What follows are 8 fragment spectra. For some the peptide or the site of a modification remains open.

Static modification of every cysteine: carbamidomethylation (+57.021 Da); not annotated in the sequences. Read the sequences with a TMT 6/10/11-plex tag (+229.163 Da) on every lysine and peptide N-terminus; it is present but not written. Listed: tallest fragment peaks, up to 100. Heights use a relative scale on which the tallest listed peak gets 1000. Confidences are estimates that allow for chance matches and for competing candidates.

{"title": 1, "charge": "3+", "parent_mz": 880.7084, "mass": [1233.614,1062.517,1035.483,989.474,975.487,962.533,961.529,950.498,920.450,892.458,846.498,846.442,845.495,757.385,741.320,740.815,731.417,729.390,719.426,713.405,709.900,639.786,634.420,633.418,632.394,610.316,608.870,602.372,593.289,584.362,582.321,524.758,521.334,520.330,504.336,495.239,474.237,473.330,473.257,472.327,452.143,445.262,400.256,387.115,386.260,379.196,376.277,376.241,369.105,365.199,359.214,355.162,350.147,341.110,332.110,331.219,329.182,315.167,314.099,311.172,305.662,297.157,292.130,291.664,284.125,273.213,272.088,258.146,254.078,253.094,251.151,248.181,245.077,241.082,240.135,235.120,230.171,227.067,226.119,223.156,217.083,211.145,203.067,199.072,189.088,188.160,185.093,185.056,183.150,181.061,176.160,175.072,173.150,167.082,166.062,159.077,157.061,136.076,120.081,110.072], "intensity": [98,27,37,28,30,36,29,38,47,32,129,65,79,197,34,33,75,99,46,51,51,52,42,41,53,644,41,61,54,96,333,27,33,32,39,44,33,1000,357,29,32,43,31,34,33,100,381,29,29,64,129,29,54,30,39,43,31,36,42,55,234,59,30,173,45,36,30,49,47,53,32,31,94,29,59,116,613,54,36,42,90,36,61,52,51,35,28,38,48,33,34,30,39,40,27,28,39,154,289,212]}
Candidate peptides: {"ENHFYS[+79.9663]SSDSDSEDEEPK": "75%", "ENHFYSSS[+79.9663]DSDSEDEEPK": "10%", "ENHFYSS[+79.9663]SDSDSEDEEPK": "10%"}
The peaks do not settle the modification site.
Source protein: F-BAR domain only protein 2 (Fcho2, Q3UQN2)
Precursor neutral mass: 2639.103 Da
Ions assigned for the leading candidate: 110.072 -> imm(H); 120.081 -> imm(F); 136.076 -> imm(Y); 157.061 -> int(SS-H2O); 175.072 -> int(SS); 185.056 -> int(SD-H2O); 189.088 -> int(SE-CO); 199.072 -> int(SE-H2O); 203.067 -> int(SD); 217.083 -> int(SE); 227.067 -> int(ED-H2O); 230.171 -> intact tag; 245.077 -> int(ED); 305.662 -> b(3)^2; 314.099 -> int(DSE-H2O); 331.219 -> a(1); 332.110 -> int(DSE); 359.214 -> b(1); 376.277 -> y(1); 379.196 -> b(4)^2; 445.262 -> a(2); 473.257 -> b(2); 473.330 -> y(2); 495.239 -> b(6)-H3PO4^2; 582.321 -> a(3); 584.362 -> y(3)-H2O; 593.289 -> b(3)-NH3; 602.372 -> y(3); 610.316 -> b(3); 639.786 -> b(9)-H3PO4^2; 713.405 -> y(4)-H2O; 729.390 -> a(4); 731.417 -> y(4); 740.815 -> b(11)-H3PO4^2; 741.320 -> b(11)-H3PO4^2+i; 757.385 -> b(4); 846.442 -> y(5); 892.458 -> a(5); 920.450 -> b(5); 975.487 -> y(6); 989.474 -> b(6)-H3PO4; 1062.517 -> y(7)

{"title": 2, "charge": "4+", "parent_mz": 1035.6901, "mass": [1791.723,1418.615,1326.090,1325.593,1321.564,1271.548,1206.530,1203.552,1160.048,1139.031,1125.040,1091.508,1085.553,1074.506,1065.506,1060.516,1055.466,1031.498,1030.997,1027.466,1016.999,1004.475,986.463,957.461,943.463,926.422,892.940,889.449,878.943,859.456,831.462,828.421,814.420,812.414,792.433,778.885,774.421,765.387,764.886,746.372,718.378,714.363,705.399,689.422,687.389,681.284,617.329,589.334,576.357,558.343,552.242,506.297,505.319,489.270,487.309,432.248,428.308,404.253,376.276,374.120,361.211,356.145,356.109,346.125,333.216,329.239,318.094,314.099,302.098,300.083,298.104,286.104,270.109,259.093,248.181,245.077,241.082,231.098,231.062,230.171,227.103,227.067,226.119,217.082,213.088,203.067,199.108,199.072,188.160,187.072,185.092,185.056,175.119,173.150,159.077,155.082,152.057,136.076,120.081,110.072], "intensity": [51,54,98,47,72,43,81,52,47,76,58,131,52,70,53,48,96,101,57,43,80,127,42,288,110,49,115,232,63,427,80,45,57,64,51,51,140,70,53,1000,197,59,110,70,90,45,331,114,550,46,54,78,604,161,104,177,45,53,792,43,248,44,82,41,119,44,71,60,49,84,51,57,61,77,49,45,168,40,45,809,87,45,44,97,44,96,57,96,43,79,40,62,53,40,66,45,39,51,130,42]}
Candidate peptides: {"MAGQEIPEEGREVEEFSEEEDADDSDDS[+79.9663]EAEK": "95%"}
Calculated mass: 4138.7251 Da
Source protein: WW domain-binding protein 11 (Wbp11, Q923D5)
Precursor neutral mass: 4138.731 Da
Ions assigned: 120.081 -> imm(F); 159.077 -> int(EG-CO); 185.056 -> int(DS-H2O); 187.072 -> int(EG); 199.072 -> int(SE-H2O); 199.108 -> int(PE-CO); 203.067 -> int(DS); 217.082 -> int(SE); 227.067 -> int(ED-H2O); 227.103 -> int(PE); 230.171 -> intact tag; 231.062 -> int(DD); 231.098 -> int(EE-CO); 241.082 -> int(EE-H2O); 245.077 -> int(ED); 259.093 -> int(EE); 300.083 -> int(DDS-H2O); 302.098 -> int(DAD); 318.094 -> int(DDS); 333.216 -> a(1); 346.125 -> int(SEE); 356.109 -> int(EED-H2O); 356.145 -> int(PEE); 361.211 -> b(1); 374.120 -> int(EED); 376.276 -> y(1); 404.253 -> a(2); 432.248 -> b(2); 487.309 -> y(2)-H2O; 489.270 -> b(3); 505.319 -> y(2); 558.343 -> y(3)-H2O; 576.357 -> y(3); 589.334 -> a(4); 617.329 -> b(4); 687.389 -> y(4)-H2O; 705.399 -> y(4); 714.363 -> b(11)^2; 718.378 -> a(5); 746.372 -> b(5); 774.421 -> y(5)-H3PO4; 778.885 -> b(12)^2; 828.421 -> b(13)^2; 831.462 -> a(6); 859.456 -> b(6); 889.449 -> y(6)-H3PO4; 892.940 -> b(14)^2; 957.461 -> b(15)^2; 1004.475 -> y(7)-H3PO4; 1030.997 -> b(16)^2; 1031.498 -> b(16)^2+i; 1065.506 -> b(17)-H2O^2; 1074.506 -> b(17)^2; 1085.553 -> b(8); 1091.508 -> y(8)-H3PO4; 1139.031 -> b(18)^2; 1203.552 -> b(19)^2; 1206.530 -> y(9)-H3PO4; 1321.564 -> y(10)-H3PO4; 1325.593 -> b(21)^2; 1326.090 -> b(21)^2+i; 1418.615 -> b(23)^2

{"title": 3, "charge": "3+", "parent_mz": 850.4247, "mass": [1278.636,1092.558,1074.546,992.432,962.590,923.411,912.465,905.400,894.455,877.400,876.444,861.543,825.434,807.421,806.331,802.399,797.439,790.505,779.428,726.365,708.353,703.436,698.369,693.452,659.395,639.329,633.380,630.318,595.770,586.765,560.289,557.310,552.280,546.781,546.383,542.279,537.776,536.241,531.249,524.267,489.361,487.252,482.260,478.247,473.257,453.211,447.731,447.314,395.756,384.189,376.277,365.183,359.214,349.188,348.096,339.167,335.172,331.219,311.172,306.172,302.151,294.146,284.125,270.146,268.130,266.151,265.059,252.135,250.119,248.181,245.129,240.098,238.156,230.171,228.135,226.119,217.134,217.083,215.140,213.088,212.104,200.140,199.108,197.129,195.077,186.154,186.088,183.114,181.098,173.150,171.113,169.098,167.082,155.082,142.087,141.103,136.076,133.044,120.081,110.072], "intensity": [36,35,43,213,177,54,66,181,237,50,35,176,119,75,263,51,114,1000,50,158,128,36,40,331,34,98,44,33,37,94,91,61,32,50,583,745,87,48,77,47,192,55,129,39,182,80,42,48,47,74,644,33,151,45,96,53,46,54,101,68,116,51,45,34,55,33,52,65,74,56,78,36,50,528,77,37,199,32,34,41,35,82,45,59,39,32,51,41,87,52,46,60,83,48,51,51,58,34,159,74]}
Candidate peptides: not identified
Precursor neutral mass: 2548.252 Da

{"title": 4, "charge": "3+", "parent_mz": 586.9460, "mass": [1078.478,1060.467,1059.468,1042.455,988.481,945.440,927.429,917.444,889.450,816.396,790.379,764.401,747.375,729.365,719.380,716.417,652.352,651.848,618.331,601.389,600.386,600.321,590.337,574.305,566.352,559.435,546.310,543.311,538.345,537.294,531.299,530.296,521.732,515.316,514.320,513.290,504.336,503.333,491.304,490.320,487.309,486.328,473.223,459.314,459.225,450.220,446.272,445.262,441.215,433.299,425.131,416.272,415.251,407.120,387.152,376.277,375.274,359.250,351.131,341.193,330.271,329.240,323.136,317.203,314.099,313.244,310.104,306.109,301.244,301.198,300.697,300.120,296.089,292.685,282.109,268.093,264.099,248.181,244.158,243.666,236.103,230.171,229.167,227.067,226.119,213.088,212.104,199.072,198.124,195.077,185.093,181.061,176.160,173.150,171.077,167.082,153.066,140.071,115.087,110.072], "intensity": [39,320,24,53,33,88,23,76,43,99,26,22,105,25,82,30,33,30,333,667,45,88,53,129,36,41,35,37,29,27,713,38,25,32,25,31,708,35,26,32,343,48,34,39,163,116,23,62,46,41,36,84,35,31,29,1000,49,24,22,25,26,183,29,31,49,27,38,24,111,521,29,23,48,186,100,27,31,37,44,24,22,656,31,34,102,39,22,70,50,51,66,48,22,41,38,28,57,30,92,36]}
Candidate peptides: {"VSDSES[+79.9663]EDPQK": "99%"}
Calculated mass: 1757.8126 Da
Source protein: Protein IWS1 homolog (Iws1, Q8C1D8)
Precursor neutral mass: 1757.816 Da
Ions assigned: 185.093 -> int(DP-CO); 198.124 -> int(PQ-CO); 213.088 -> int(DP); 226.119 -> int(PQ); 230.171 -> intact tag; 244.158 -> y(2)-NH3^2; 292.685 -> y(3)-NH3^2; 301.198 -> y(3)^2; 301.244 -> a(1); 329.240 -> b(1); 359.250 -> y(1)-NH3; 376.277 -> y(1); 416.272 -> b(2); 486.328 -> y(2)-H2O; 487.309 -> y(2)-NH3; 504.336 -> y(2); 513.290 -> b(3)-H2O; 531.299 -> b(3); 590.337 -> a(4); 600.321 -> b(4)-H2O; 601.389 -> y(3); 618.331 -> b(4); 716.417 -> y(4); 719.380 -> a(5); 729.365 -> b(5)-H2O; 747.375 -> b(5); 816.396 -> b(6)-H3PO4; 945.440 -> b(7)-H3PO4; 1060.467 -> b(8)-H3PO4

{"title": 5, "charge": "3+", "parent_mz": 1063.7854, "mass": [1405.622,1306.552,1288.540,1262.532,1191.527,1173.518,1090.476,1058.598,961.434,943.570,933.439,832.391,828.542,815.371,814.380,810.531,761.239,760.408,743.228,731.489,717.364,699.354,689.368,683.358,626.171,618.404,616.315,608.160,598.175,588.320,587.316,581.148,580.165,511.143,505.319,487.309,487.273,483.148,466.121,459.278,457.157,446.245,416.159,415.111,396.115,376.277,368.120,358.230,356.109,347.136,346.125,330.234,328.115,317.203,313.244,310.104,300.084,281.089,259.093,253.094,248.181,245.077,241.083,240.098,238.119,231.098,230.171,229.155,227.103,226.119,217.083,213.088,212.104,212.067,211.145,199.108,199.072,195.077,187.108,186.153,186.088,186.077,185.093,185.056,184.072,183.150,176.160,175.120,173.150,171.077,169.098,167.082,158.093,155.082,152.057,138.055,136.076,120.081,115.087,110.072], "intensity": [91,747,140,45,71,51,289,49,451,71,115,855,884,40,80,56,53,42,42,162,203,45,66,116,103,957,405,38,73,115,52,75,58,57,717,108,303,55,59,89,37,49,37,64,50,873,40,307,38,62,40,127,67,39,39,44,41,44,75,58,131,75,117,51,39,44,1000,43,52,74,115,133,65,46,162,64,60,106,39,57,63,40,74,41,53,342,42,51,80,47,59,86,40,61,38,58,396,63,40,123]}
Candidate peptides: {"QEETDEETDVYS[+79.9663]NS[+79.9663]DDDPILEK": "60%", "QEETDEETDVY[+79.9663]S[+79.9663]NSDDDPILEK": "20%", "QEETDEETDVY[+79.9663]SNS[+79.9663]DDDPILEK": "15%"}
The peaks do not settle the modification site.
Source protein: MAX gene-associated protein (Mga, A2AWL7)
Precursor neutral mass: 3188.334 Da
Ions assigned for the leading candidate: 136.076 -> imm(Y); 183.150 -> int(PI-CO); 185.093 -> int(DP-CO); 199.072 -> int(TD-H2O); 211.145 -> int(PI); 213.088 -> int(DP); 217.083 -> int(TD); 230.171 -> intact tag; 231.098 -> int(ET); 241.083 -> int(EE-H2O); 245.077 -> int(DE); 259.093 -> int(EE); 328.115 -> int(DDP); 330.234 -> a(1); 346.125 -> int(ETD); 358.230 -> b(1); 376.277 -> y(1); 459.278 -> a(2); 487.273 -> b(2); 487.309 -> y(2)-H2O; 505.319 -> y(2); 587.316 -> y(8)^2; 588.320 -> a(3); 616.315 -> b(3); 618.404 -> y(3); 689.368 -> a(4); 699.354 -> b(4)-H2O; 717.364 -> b(4); 731.489 -> y(4); 810.531 -> y(5)-H2O; 814.380 -> b(5)-H2O; 815.371 -> b(5)-NH3; 828.542 -> y(5); 832.391 -> b(5); 933.439 -> a(6); 943.570 -> y(6); 961.434 -> b(6); 1058.598 -> y(7); 1090.476 -> b(7); 1173.518 -> b(8)-H2O; 1191.527 -> b(8); 1288.540 -> b(9)-H2O; 1306.552 -> b(9); 1405.622 -> b(10)

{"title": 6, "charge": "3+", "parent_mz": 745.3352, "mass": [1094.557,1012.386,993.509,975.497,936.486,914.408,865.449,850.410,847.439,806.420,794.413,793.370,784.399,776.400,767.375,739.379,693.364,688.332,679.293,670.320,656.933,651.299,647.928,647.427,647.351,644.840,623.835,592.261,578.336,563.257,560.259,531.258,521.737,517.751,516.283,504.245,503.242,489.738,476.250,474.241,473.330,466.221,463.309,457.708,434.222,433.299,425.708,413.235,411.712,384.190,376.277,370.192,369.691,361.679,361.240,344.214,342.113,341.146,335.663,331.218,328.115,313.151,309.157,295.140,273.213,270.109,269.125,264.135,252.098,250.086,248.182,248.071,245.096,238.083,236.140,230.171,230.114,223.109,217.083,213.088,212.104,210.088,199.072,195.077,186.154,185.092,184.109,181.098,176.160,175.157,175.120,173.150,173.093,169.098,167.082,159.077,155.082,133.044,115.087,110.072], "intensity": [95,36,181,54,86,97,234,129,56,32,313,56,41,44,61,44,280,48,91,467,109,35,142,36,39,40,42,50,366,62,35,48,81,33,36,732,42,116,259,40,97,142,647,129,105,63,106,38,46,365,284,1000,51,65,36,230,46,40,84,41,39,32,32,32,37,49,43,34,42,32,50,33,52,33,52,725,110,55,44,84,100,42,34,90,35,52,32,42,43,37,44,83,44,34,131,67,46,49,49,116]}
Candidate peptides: {"NCPS[+79.9663]PM[+15.9949]QTGAATDDSK": "99%"}
Calculated mass: 2232.9798 Da
Source protein: ELAV-like protein 4 (Elavl4, Q61701)
Precursor neutral mass: 2232.984 Da
Ions assigned: 133.044 -> imm(C(cam)); 155.082 -> int(AT-H2O); 159.077 -> int(TG); 173.093 -> int(AT); 199.072 -> int(TD-H2O); 212.104 -> int(QT-H2O); 217.083 -> int(TD); 230.114 -> int(QT); 230.171 -> intact tag; 245.096 -> int(PM[+15.9949]); 344.214 -> b(1); 376.277 -> y(1); 463.309 -> y(2); 476.250 -> a(2); 504.245 -> b(2); 578.336 -> y(3); 670.320 -> b(4)-H3PO4; 693.364 -> y(4); 767.375 -> b(5)-H3PO4; 776.400 -> y(5)-H2O; 794.413 -> y(5); 847.439 -> y(6)-H2O; 865.449 -> y(6); 914.408 -> b(6)-H3PO4; 936.486 -> y(7); 975.497 -> y(8)-H2O; 993.509 -> y(8); 1012.386 -> b(6); 1094.557 -> y(9)

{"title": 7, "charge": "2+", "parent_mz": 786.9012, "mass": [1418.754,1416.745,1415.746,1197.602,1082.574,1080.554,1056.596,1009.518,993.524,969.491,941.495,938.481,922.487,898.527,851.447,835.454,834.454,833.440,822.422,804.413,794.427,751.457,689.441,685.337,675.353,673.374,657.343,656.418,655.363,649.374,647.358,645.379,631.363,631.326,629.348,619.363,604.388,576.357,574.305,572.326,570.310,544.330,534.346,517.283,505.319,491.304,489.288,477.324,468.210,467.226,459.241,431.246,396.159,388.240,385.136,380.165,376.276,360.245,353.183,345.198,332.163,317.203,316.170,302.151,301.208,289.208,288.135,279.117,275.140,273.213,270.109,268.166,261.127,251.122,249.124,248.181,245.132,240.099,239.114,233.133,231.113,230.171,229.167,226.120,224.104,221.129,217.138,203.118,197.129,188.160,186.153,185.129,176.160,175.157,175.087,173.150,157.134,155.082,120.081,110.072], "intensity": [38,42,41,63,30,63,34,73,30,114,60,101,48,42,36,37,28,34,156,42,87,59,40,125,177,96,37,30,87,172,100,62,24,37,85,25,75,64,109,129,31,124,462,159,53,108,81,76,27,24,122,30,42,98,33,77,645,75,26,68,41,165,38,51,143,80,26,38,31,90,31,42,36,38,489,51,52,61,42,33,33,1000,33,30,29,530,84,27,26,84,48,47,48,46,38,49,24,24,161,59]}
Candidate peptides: unknown
Precursor neutral mass: 1571.788 Da

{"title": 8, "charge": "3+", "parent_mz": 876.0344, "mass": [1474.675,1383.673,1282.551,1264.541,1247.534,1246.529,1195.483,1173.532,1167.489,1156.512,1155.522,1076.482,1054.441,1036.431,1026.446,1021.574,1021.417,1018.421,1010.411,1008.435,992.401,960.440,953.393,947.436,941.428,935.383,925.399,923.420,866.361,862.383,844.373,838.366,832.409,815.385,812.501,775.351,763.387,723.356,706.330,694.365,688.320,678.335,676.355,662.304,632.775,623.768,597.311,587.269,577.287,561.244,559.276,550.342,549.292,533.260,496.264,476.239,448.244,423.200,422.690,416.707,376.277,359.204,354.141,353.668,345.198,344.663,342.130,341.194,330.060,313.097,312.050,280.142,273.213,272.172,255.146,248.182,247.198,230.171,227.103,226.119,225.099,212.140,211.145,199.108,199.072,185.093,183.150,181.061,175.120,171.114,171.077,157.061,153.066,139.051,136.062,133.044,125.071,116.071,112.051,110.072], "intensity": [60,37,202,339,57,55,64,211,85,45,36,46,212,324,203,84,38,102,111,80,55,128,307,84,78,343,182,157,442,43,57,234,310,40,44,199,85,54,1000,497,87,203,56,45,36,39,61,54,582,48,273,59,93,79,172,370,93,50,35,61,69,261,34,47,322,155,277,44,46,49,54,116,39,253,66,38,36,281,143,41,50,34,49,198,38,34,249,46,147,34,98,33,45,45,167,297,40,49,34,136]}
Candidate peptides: {"DMTECSTPLPEDCS[+79.9663]PTHSPR": "98%"}
Calculated mass: 2625.0749 Da
Source protein: A-kinase anchor protein 13 (Akap13, E9Q394)
Precursor neutral mass: 2625.081 Da
Ions assigned: 110.072 -> imm(H); 133.044 -> imm(C(cam)); 171.114 -> int(TP-CO); 175.120 -> y(1); 183.150 -> int(PL-CO); 185.093 -> int(SP); 199.108 -> int(TP); 211.145 -> int(PL); 225.099 -> int(HS); 227.103 -> int(PE); 230.171 -> intact tag; 255.146 -> y(2)-NH3; 272.172 -> y(2); 341.194 -> y(3)-H2O; 342.130 -> int(PED); 345.198 -> b(1); 359.204 -> y(3); 423.200 -> int(PTHS); 448.244 -> a(2); 476.239 -> b(2); 496.264 -> y(4); 549.292 -> a(3); 559.276 -> b(3)-H2O; 577.287 -> b(3); 597.311 -> y(5); 632.775 -> y(11)-H3PO4^2; 676.355 -> y(6)-H2O; 678.335 -> a(4); 688.320 -> b(4)-H2O; 694.365 -> y(6); 706.330 -> b(4); 763.387 -> y(7)-H3PO4; 838.366 -> a(5); 866.361 -> b(5); 923.420 -> y(8)-H3PO4; 925.399 -> a(6); 935.383 -> b(6)-H2O; 953.393 -> b(6); 1026.446 -> a(7); 1036.431 -> b(7)-H2O; 1054.441 -> b(7); 1167.489 -> y(10)-H3PO4; 1474.675 -> y(13)-H3PO4

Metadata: The biological material was derived from Mus musculus. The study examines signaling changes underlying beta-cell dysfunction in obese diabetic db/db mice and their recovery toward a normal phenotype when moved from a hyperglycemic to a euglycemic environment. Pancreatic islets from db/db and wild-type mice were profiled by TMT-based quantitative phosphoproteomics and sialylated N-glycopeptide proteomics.